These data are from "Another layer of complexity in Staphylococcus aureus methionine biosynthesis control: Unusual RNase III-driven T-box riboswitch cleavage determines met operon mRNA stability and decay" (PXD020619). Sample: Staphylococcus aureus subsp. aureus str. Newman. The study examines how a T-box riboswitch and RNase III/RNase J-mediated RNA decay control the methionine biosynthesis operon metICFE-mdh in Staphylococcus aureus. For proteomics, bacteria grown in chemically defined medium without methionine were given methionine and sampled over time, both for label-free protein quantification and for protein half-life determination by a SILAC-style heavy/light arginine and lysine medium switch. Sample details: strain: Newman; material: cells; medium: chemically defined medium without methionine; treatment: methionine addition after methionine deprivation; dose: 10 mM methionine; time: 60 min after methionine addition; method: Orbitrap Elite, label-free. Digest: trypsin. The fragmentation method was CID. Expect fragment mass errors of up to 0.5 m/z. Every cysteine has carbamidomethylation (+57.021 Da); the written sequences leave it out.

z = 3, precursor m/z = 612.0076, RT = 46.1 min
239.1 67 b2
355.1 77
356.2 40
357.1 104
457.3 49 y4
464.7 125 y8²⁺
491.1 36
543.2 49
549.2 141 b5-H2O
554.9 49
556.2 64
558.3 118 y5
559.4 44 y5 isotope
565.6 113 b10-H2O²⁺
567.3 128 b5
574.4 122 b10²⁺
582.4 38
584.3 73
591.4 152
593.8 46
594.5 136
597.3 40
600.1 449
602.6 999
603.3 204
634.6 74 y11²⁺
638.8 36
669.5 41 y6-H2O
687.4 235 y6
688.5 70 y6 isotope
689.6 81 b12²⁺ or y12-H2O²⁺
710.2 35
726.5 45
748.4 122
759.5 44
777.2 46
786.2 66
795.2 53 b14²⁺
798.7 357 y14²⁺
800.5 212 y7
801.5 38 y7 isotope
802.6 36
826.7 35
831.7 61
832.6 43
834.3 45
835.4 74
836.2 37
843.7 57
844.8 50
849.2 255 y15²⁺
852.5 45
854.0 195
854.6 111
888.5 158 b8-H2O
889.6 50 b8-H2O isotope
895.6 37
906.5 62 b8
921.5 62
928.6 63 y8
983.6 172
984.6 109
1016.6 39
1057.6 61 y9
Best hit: HTTVQPLEKIETPNVK
Posterior probability: 50%
Alternative assignments: HTTVQPIEKIETPNVK (confidence 50%)
Leucine and isoleucine cannot be told apart here.